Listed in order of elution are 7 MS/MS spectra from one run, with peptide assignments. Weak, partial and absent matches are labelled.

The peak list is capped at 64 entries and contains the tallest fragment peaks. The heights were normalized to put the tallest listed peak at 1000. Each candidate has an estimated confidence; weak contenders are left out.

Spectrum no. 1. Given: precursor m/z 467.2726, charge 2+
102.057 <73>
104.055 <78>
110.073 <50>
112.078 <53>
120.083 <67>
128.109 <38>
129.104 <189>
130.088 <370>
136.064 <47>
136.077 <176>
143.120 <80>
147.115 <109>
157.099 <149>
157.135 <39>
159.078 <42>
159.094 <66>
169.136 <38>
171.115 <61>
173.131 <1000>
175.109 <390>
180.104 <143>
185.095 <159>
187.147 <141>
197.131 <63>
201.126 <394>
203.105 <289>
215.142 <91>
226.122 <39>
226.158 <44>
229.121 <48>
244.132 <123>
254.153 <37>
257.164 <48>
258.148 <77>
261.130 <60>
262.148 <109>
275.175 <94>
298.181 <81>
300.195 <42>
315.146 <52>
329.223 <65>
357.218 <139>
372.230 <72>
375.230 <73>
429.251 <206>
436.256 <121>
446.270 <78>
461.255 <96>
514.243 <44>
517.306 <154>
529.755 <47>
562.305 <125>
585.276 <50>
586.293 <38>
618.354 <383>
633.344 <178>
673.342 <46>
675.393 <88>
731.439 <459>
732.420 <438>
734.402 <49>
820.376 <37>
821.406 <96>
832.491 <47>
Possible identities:
  TTLTAAIS[+27.9949]K | 90%
Calculated mass: 932.5179 Da | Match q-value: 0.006 | Measured neutral mass: 932.531 Da
Fragment assignments: 147.115 is y1, 375.230 is y3, 446.270 is y4, 517.306 is y5, 618.354 is y6, 731.439 is y7, 832.491 is y8, 203.105 is b2, 129.104 is y1-H2O, 130.088 is y1-NH3, 244.132 is y2-H2O, 357.218 is y3-H2O, 185.095 is b2-H2O, 298.181 is b3-H2O, 175.109 is a2

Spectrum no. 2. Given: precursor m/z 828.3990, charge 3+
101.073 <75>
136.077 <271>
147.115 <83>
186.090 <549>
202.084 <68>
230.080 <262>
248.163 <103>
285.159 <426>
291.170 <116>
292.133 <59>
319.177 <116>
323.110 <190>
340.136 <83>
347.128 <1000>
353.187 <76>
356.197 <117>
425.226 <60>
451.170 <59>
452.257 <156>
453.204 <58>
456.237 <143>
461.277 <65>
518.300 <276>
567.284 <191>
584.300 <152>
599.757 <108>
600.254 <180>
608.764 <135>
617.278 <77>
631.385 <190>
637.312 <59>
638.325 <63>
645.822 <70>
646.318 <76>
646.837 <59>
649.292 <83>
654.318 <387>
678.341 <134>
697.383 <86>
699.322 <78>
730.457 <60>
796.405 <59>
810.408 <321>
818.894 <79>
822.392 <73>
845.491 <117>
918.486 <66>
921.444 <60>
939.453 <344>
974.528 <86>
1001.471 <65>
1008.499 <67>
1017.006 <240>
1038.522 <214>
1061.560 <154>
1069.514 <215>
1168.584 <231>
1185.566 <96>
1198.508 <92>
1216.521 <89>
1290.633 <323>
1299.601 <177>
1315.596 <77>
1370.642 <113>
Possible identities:
  [+27.9949]-MYQPTHNTNTVVEENIQHSGR | 30%
Measured neutral mass: 2482.175 Da
Fragment assignments: 319.177 is y3, 456.237 is y4, 584.300 is y5, 697.383 is y6, 1069.514 is y9, 1168.584 is y10, 1017.006 is y18^2, 678.341 is y18^3, 323.110 is b2, 451.170 is b3, 1216.521 is b10, 608.764 is b10^2, 1315.596 is b11, 1008.499 is y18-NH3^2, 1198.508 is b10-H2O, 599.757 is b10-H2O^2, 600.254 is b10-NH3^2, 649.292 is b11-H2O^2, 699.322 is b12-NH3^2, 822.392 is parent-H2O^3, 356.197 is internal NIQ, 101.073 is immonium Q, 136.077 is immonium Y

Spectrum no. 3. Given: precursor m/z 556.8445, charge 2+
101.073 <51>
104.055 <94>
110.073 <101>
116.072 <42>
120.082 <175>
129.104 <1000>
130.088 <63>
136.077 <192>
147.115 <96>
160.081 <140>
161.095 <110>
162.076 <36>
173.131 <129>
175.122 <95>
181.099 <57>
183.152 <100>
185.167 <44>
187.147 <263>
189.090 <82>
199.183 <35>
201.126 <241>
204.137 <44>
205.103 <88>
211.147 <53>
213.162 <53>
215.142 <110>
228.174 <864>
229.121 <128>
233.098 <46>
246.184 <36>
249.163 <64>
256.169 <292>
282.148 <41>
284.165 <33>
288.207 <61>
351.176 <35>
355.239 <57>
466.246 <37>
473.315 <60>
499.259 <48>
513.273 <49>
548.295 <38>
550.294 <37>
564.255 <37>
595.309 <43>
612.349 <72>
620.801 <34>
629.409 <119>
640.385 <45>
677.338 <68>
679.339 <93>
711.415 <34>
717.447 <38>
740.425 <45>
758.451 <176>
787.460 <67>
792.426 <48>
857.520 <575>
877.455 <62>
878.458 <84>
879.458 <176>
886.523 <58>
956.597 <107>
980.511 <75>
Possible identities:
  [+57.0215]-VVVEGVNIVK | 70%
Measured neutral mass: 1111.674 Da
Fragment assignments: 147.115 is y1, 246.184 is y2, 473.315 is y4, 629.409 is y6, 758.451 is y7, 857.520 is y8, 956.597 is y9, 256.169 is b2, 355.239 is b3, 130.088 is y1-NH3, 129.104 is a1, 228.174 is a2, 185.167 is internal IV-CO, 201.126 is internal VE-CO, 213.162 is internal IV, 229.121 is internal VE

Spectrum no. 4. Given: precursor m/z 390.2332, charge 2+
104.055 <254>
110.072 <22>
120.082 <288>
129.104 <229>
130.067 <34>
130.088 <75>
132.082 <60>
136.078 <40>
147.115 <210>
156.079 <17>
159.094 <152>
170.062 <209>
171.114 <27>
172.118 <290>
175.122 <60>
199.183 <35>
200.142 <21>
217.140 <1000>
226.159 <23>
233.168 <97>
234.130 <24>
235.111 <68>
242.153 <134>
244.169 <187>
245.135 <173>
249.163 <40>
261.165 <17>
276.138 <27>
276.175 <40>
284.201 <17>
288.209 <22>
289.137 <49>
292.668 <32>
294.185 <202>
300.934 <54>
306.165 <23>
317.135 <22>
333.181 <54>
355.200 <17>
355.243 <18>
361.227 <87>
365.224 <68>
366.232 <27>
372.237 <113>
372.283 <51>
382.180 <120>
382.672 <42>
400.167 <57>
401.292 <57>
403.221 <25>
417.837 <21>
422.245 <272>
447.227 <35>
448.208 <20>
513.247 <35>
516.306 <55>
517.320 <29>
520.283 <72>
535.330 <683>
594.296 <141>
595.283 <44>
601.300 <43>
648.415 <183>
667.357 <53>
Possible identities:
  MIIGAFK | 99%
Calculated mass: 778.4411 Da | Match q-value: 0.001 | Measured neutral mass: 778.452 Da
Fragment assignments: 147.115 is y1, 294.185 is y2, 365.224 is y3, 422.245 is y4, 535.330 is y5, 648.415 is y6, 245.135 is b2, 129.104 is y1-H2O, 130.088 is y1-NH3, 276.175 is y2-H2O, 217.140 is a2, 171.114 is internal IG, 242.153 is internal IGA, 276.138 is internal GAF, 284.201 is internal IIG, 104.055 is immonium M, 120.082 is immonium F

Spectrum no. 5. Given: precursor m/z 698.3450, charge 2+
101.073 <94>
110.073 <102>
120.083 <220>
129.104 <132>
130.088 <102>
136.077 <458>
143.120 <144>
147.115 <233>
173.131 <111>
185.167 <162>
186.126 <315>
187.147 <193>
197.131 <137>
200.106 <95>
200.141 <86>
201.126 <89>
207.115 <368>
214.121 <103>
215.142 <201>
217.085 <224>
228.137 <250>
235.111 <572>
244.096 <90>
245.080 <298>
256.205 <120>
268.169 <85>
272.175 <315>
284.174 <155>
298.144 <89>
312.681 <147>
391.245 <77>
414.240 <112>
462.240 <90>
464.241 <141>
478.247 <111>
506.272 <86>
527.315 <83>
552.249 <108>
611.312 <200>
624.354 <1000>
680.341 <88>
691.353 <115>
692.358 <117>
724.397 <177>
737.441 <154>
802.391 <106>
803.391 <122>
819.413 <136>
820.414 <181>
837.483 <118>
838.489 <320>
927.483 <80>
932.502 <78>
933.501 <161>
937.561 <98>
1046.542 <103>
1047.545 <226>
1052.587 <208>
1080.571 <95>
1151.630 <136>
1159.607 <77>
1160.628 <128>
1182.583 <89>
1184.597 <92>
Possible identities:
  N[+0.9840]EADQLIFSTEK | 98%
Calculated mass: 1394.6565 Da | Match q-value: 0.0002 | Measured neutral mass: 1394.675 Da
Fragment assignments: 147.115 is y1, 464.241 is y4, 611.312 is y5, 724.397 is y6, 837.483 is y7, 1080.571 is y9, 245.080 is b2, 129.104 is y1-H2O, 130.088 is y1-NH3, 217.085 is a2, 101.073 is immonium Q, 120.083 is immonium F

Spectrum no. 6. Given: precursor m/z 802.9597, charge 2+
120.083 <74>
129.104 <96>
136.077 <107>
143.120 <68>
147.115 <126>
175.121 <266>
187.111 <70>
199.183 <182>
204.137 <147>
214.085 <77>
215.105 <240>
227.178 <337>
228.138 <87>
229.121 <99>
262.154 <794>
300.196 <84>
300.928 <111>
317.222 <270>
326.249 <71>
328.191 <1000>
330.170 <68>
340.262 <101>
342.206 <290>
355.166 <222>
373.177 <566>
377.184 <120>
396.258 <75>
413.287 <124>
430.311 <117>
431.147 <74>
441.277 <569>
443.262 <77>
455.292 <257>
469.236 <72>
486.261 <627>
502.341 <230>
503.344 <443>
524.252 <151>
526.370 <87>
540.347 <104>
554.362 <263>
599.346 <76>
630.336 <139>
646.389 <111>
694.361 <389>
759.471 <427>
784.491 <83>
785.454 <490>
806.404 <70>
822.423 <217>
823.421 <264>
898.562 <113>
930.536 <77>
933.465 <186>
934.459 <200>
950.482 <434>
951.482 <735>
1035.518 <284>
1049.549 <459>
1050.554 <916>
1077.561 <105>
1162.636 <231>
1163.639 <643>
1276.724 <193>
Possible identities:
  VDILLVQQGLFDSR with an M+2 precursor | 99%
Calculated mass: 1601.8777 Da | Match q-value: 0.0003 | Measured neutral mass: 1603.905 Da (M+2 peak)
Fragment assignments: 175.121 is y1, 262.154 is y2, 377.184 is y3, 524.252 is y4, 694.361 is y6, 822.423 is y7, 950.482 is y8, 1049.549 is y9, 1162.636 is y10, 215.105 is b2, 328.191 is b3, 441.277 is b4, 554.362 is b5, 187.111 is a2, 300.196 is a3, 526.370 is a5, 326.249 is internal LLV, 340.262 is internal ILL, 342.206 is internal DIL, 455.292 is internal DILL, 120.083 is immonium F, 823.421 is y7+i, 951.482 is y8+i, 1050.554 is y9+i, 1163.639 is y10+i

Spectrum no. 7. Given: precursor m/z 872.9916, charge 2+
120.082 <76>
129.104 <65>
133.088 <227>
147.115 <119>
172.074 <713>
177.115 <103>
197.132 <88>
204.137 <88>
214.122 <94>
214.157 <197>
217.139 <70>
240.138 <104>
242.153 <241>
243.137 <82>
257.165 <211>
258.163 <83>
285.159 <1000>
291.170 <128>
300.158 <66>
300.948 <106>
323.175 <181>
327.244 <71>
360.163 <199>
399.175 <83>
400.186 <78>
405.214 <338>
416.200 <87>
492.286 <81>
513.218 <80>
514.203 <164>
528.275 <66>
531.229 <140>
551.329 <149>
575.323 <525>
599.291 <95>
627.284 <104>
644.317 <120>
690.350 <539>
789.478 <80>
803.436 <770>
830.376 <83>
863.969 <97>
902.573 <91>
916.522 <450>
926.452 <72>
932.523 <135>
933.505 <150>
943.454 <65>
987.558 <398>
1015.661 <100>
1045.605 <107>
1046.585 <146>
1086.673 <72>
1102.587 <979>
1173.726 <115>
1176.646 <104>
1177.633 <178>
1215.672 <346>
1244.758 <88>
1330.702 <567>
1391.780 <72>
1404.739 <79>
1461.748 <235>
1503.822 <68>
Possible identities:
  QIVNLMLADVSQ[+0.9840]TLAK | 30%
  QIVN[+0.9840]LMLADVSQTLAK | 25%
Same sequence; the site is what is uncertain.
Measured neutral mass: 1743.969 Da
Fragment assignments (top candidate): 147.115 is y1, 933.505 is y9, 1046.585 is y10, 1177.633 is y11, 1404.739 is y13, 1503.822 is y14, 242.153 is b2, 129.104 is y1-H2O, 551.329 is b5-NH3, 214.157 is a2, 863.969 is parent-H2O^2

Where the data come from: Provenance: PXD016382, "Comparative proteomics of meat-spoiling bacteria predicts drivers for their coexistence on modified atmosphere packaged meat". Conditions of this sample: material: bacterial cells; medium: meat simulation medium; time: exponential growth phase. The protease used was trypsin. The spectra come from Q Exactive HF-X, and fragmentation was by HCD.